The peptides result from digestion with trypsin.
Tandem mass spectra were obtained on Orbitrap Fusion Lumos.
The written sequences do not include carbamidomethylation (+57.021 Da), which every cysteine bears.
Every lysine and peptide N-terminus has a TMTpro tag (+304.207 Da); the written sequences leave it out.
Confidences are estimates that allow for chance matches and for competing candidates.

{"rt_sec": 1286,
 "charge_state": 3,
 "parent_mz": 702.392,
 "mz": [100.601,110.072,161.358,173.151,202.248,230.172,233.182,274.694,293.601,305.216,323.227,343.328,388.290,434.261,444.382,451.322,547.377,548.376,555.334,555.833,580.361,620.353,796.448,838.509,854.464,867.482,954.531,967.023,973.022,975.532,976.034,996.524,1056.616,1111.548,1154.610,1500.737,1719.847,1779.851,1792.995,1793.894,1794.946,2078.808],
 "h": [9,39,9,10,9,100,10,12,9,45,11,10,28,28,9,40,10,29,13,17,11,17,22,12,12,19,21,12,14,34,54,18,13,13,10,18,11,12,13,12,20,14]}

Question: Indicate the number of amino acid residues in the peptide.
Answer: Length: 10 residues.

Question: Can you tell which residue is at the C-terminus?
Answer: Lysine, symbol K.

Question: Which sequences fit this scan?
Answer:
* EQKDEASEEK | 99%

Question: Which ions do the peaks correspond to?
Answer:
305.216 tag ion
434.261 b1
451.322 y1
555.334 b4 2+
555.833 b4 2+ isotope
580.361 y2
796.448 y4
867.482 y5
996.524 y6
1111.548 y7

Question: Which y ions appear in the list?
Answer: y1, y2, y4, y5, y6 and y7.

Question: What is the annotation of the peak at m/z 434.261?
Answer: For m/z 434.261, the assignment is b1: the first residue (E), charge 1+.